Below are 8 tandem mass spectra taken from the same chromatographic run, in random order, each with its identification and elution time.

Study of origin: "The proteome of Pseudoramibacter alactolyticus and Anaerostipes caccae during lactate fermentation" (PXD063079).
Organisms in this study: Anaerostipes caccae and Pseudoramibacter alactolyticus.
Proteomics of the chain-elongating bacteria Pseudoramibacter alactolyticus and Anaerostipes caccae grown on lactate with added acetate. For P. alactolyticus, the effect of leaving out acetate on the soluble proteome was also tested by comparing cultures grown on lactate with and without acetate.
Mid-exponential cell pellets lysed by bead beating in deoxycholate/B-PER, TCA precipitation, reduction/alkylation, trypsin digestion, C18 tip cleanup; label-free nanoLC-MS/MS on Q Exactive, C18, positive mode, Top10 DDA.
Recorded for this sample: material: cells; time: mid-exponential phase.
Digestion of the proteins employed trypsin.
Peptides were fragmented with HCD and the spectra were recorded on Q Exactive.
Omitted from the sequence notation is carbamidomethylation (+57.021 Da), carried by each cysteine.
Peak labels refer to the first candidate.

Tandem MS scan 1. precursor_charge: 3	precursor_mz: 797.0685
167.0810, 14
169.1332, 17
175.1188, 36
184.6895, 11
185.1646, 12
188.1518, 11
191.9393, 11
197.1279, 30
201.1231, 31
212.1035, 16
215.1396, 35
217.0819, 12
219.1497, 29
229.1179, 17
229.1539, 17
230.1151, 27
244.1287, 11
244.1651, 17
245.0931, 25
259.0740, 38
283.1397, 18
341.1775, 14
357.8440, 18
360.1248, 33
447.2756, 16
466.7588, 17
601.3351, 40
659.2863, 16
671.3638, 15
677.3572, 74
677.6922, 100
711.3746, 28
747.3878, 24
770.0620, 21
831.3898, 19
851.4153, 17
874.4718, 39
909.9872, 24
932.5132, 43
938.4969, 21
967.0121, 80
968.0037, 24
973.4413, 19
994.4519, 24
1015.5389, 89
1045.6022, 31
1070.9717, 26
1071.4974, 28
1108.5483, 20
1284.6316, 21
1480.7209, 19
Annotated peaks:
175.1188	y1
212.1035	internal PGG
259.0740	b2
283.1397	internal PGGA
360.1248	b3
466.7588	y8++
601.3351	y5-NH3
677.3572	y19+++
677.6922	y19+++ isotope
747.3878	y6
874.4718	y15++
909.9872	y16++
932.5132	y8
938.4969	y17++
967.0121	y18++
994.4519	b19++
1015.5389	y19++
1045.6022	y9
ID: [Gln->pyro-Glu]-QM[Oxidation]TPGGASELMEILGKEESVKR (0.99)
Eluted at 53.2 min

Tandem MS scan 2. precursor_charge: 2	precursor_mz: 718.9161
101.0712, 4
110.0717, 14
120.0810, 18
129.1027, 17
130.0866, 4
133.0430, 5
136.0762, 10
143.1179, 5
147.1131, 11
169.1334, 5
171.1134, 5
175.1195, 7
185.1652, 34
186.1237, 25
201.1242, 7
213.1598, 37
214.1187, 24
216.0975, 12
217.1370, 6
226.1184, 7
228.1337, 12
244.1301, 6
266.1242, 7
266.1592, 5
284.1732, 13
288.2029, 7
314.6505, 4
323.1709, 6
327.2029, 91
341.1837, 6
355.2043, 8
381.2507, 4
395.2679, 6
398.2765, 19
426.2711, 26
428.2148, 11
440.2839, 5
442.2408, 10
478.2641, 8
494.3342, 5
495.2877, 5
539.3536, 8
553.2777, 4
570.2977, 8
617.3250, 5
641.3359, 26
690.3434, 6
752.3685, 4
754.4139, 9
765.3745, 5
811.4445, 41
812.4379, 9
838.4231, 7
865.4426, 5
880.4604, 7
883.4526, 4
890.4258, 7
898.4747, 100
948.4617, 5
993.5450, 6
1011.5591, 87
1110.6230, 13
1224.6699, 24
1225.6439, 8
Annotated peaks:
101.0712	imm Q
110.0717	imm H
129.1027	y1-H2O
130.0866	y1-NH3
143.1179	internal GI-CO
147.1131	y1
171.1134	internal GI
185.1652	a2
186.1237	internal NV-CO
201.1242	internal LS
213.1598	b2
214.1187	internal NV
216.0975	internal QS
228.1337	internal LN
266.1592	y2-H2O
284.1732	y2
327.2029	b3
398.2765	a4
426.2711	b4
440.2839	internal LNVL
442.2408	y4
539.3536	b5
553.2777	y5-NH3
570.2977	y5
641.3359	y6
754.4139	y7
811.4445	y8
880.4604	y9-H2O
898.4747	y9
993.5450	y10-H2O
1011.5591	y10
1110.6230	y11
1224.6699	y12
ID: VLNVLSGIAQSAHK (0.99)
Eluted at 36.5 min

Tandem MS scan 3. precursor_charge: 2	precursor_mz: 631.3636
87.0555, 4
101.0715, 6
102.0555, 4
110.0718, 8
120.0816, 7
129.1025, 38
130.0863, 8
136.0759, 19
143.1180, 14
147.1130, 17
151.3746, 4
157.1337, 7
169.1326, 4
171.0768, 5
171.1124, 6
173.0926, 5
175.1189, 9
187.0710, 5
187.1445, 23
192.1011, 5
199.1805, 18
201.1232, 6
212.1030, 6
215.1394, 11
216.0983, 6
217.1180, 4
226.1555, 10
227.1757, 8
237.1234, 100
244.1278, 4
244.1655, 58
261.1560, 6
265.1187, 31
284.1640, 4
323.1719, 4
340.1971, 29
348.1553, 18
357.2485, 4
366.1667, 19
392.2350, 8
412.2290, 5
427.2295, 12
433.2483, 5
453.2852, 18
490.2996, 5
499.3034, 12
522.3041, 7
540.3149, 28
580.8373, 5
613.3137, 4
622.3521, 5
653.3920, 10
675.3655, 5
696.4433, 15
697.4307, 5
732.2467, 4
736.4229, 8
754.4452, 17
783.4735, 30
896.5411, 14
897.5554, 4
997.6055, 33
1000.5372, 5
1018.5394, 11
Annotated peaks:
87.0555	imm N
129.1025	y1-H2O
130.0863	y1-NH3
136.0759	imm Y
147.1130	y1
187.1445	internal TI-CO
201.1232	internal IS
212.1030	internal PN
215.1394	internal TI
226.1555	y2-H2O
237.1234	a2
244.1655	y2
265.1187	b2
340.1971	internal PNK
348.1553	b3-H2O
357.2485	y3
366.1667	b3
392.2350	y7++
427.2295	internal SPNK
453.2852	internal PNKI
490.2996	y9-H2O++
499.3034	y9++
580.8373	y10++
622.3521	prec-H2O++
696.4433	y6
783.4735	y7
997.6055	y9
1000.5372	b9-H2O
ID: TYTISPNKIPK (0.99)
Eluted at 20.9 min

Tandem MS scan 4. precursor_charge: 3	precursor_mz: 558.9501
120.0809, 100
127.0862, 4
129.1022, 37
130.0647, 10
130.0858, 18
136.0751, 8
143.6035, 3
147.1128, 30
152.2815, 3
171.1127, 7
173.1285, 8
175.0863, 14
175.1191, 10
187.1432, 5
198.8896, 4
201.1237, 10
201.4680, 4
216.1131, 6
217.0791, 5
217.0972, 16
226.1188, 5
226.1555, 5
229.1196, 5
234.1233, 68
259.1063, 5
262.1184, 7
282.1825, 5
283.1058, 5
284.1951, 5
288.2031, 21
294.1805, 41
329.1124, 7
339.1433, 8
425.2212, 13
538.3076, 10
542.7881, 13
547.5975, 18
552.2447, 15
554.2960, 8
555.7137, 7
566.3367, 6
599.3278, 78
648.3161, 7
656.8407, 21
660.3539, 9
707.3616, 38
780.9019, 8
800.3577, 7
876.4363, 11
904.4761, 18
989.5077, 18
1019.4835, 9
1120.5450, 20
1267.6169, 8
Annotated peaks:
120.0809	imm F
129.1022	y1-H2O
130.0858	y1-NH3
147.1128	y1
201.1237	internal DI-CO
229.1196	internal DI
234.1233	a2
262.1184	b2
294.1805	y2
425.2212	y3
538.3076	y4
542.7881	y8++
599.3278	y9++
648.3161	y10-NH3++
656.8407	y10++
707.3616	y11++
780.9019	y12++
876.4363	b7
ID: NFTDIREFNLMFK (0.99)
Eluted at 52.1 min

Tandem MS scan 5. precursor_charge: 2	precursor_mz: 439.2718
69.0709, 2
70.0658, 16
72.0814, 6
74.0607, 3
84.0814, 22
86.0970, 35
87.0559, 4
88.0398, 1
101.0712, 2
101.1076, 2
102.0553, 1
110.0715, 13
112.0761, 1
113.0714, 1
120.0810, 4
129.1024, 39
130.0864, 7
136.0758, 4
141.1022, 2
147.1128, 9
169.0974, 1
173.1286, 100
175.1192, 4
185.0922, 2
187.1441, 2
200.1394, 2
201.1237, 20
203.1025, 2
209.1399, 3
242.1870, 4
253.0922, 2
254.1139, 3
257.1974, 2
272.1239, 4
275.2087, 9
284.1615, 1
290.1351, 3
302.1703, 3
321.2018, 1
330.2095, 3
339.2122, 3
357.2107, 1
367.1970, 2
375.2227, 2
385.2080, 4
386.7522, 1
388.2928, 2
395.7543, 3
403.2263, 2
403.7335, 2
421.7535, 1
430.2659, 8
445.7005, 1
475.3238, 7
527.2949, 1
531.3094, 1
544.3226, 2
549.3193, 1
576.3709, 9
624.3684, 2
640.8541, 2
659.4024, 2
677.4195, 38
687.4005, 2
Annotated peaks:
74.0607	imm T
84.0814	imm K-NH3
86.0970	imm L/I
101.1076	imm K
129.1024	y1-H2O
130.0864	y1-NH3
147.1128	y1
173.1286	a2
185.0922	internal TT-H2O
201.1237	b2
203.1025	internal TT
242.1870	internal LK
257.1974	y2-H2O
272.1239	internal TTS-H2O
275.2087	y2
284.1615	b3-H2O
290.1351	internal TTS
302.1703	b3
330.2095	y6-H2O++
339.2122	y6++
357.2107	b7-H2O++
385.2080	b4-H2O
386.7522	y7-H2O++
388.2928	y3
395.7543	y7++
430.2659	prec-H2O++
475.3238	y4
576.3709	y5
659.4024	y6-H2O
677.4195	y6
ID: SLTTSLKK (0.99)
Eluted at 15.9 min

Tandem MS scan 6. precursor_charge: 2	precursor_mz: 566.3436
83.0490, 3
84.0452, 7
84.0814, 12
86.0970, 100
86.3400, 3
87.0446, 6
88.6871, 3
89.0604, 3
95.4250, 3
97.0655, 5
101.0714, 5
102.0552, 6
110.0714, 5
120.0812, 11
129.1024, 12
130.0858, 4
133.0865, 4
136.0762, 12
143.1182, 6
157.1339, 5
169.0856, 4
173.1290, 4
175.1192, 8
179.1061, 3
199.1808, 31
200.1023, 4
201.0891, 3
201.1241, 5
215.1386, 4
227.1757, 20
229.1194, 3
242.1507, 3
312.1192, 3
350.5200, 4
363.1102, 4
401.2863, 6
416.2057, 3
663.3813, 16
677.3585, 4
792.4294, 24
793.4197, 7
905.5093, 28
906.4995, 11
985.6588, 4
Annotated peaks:
84.0452	imm E-H2O
86.0970	imm L/I
102.0552	imm E
120.0812	imm F
175.1192	y1
199.1808	a2
201.1241	internal DL-CO
227.1757	b2
229.1194	internal DL
401.2863	y3
663.3813	y5
792.4294	y6
905.5093	y7
ID: LLIEFDLIR (0.99)
Eluted at 56.4 min

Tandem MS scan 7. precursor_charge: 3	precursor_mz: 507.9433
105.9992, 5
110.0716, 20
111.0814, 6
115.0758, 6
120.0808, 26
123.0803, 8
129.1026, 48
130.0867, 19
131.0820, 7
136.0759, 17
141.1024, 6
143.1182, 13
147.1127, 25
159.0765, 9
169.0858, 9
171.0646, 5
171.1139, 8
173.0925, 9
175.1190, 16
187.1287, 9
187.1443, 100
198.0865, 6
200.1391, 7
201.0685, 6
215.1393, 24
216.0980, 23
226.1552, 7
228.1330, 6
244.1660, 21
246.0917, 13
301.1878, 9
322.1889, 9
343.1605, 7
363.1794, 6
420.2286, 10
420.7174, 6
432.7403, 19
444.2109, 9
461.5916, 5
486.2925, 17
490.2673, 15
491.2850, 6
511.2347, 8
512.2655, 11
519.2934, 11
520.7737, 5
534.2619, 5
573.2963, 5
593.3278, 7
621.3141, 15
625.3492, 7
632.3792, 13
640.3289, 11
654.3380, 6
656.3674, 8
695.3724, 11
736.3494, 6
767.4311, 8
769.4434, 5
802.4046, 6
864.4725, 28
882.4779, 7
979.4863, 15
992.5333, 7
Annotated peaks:
110.0716	imm H
129.1026	y1-H2O
130.0867	y1-NH3
147.1127	y1
187.1443	a2
198.0865	internal TGG-H2O
215.1393	b2
216.0980	internal TGG
226.1552	y2-H2O
228.1330	internal GGL
244.1660	y2
322.1889	internal ALH
343.1605	internal GGLD
432.7403	y8++
512.2655	y4
621.3141	internal PAALHM
625.3492	y5
640.3289	b7-H2O
654.3380	y13++
767.4311	y7
864.4725	y8
992.5333	b11-H2O
ID: TLTGGLDPAALHMPK (0.99)
Eluted at 37.8 min

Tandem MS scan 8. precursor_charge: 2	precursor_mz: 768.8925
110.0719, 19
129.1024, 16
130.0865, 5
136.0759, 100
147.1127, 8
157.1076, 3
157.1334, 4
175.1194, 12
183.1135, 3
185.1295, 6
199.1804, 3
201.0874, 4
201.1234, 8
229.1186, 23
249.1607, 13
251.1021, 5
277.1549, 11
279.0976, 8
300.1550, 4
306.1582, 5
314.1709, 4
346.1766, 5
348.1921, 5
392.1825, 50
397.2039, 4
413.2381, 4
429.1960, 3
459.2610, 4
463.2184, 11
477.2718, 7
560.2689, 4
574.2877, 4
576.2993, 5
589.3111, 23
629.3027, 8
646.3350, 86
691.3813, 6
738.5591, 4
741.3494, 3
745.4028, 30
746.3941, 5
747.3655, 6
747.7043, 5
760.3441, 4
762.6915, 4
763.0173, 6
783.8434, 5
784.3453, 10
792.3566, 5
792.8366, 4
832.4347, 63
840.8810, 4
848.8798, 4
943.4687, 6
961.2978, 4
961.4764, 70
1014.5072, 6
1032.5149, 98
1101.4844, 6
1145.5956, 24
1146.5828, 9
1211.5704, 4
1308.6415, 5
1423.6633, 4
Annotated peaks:
136.0759	imm Y
157.1076	y1-H2O
157.1334	internal LA-CO
175.1194	y1
185.1295	internal LA
201.0874	internal AE
201.1234	a2
229.1186	b2
249.1607	internal YL-CO
251.1021	internal DY-CO
277.1549	internal YL
279.0976	internal DY
306.1582	y2
314.1709	internal LAE
348.1921	internal YLA
392.1825	b3
463.2184	internal DYLA
576.2993	b5
589.3111	y5
629.3027	y6-NH3
646.3350	y6
745.4028	y7
832.4347	y8
943.4687	y9-H2O
961.4764	y9
1014.5072	y10-H2O
1032.5149	y10
1145.5956	y11
ID: LDYLAESVGPVSMR (0.99)
Eluted at 41.3 min